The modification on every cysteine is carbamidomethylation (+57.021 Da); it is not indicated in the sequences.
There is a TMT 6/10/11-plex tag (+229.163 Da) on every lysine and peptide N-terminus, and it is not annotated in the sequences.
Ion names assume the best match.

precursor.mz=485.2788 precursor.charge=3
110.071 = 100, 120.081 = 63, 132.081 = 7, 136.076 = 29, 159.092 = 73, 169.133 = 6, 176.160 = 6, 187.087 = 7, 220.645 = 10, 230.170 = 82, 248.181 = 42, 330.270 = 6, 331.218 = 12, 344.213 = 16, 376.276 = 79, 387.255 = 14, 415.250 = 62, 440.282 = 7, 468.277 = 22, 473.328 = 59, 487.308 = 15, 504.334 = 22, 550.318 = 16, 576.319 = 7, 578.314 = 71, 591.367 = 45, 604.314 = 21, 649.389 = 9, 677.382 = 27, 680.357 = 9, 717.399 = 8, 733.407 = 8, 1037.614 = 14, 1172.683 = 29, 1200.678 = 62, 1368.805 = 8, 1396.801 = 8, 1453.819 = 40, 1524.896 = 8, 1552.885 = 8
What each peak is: 230.170 cleaved tag | 376.276 y1 | 159.092 immonium W | 578.314 b3 | 415.250 b2 | 591.367 y3 | 1453.819 precursor | 136.076 immonium Y | 677.382 b4 | 504.334 y2 | 550.318 a3 | 344.213 b1 | 487.308 y2-NH3 | 387.255 a2 | 649.389 a4
Best hit: NAYVWSQK
Probability correct: 0.99
Explained intensity: 53%
Backbone bonds with an ion: 7 of 7
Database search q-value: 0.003
Residues the ladder does not order: none

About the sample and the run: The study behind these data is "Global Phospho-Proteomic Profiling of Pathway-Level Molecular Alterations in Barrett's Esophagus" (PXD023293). The sample was obtained from Homo sapiens. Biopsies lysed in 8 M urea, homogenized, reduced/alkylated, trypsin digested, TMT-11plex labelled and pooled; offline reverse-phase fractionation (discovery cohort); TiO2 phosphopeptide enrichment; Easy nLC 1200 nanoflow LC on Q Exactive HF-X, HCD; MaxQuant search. The sample: material: esophageal biopsy; multiplexed: Barrett's esophagus, paired adjacent normal and non-Barrett's control biopsies. The protease used was trypsin. The peptides were measured on Q Exactive HF-X. The peak lists were processed by MaxQuant, which moves fragments of known charge to their 1+ m/z.